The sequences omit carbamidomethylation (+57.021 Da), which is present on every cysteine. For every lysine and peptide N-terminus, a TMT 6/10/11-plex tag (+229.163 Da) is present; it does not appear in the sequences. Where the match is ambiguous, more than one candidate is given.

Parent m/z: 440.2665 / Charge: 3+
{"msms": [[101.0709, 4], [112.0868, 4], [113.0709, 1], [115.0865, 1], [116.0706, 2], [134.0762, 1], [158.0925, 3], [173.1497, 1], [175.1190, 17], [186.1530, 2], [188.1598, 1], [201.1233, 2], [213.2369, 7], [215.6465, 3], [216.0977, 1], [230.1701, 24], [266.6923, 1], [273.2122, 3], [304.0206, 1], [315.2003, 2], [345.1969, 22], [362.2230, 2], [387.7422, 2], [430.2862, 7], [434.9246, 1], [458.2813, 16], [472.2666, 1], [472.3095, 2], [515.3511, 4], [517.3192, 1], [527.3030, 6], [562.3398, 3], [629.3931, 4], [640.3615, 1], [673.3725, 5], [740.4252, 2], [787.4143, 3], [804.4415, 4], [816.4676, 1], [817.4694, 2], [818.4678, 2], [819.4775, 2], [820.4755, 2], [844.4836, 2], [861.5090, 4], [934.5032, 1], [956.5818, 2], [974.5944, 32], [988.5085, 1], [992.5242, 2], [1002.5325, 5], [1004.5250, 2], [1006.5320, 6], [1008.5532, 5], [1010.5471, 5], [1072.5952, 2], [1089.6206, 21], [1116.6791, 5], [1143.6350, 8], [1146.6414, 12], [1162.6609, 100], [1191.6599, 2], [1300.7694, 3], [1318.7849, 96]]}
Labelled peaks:
  175.1190 y1 +R
  266.6923 y2++ +K
  387.7422 y4++ +QN
  861.5090 y5 +S
  974.5944 y6 +I
  345.1969 b1 +D
  458.2813 b2 +I
  673.3725 b4 +SQ
  787.4143 b5 +N
  158.0925 y1-NH3
  515.3511 y2-NH3
  629.3931 y3-NH3
  315.2003 y3-NH3++
  844.4836 y5-NH3
  956.5818 y6-H2O
  527.3030 b3-H2O
  430.2862 a2
  517.3192 a3
  1318.7849 parent
  101.0709 immonium Q
  112.0868 immonium R-NH3
  230.1701 intact tag
Call: DISQNKR
How sure: near certain
Mods: only the fixed ones
Molecular formula: C50[13C]8H101N15[15N]2O17
Share of listed intensity explained: 53%
Bonds covered: 6 of 6
Neutral mass: 1317.778 Da

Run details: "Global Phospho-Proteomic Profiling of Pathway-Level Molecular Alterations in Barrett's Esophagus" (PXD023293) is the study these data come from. The sample analysed here came from Homo sapiens. Sample conditions: material: esophageal biopsy; multiplexed: Barrett's esophagus, paired adjacent normal and non-Barrett's control biopsies. Proteolysis was carried out with trypsin. Instrument of acquisition: Q Exactive HF-X. Fragment peaks have been charge-reduced to 1+ wherever their charge could be determined.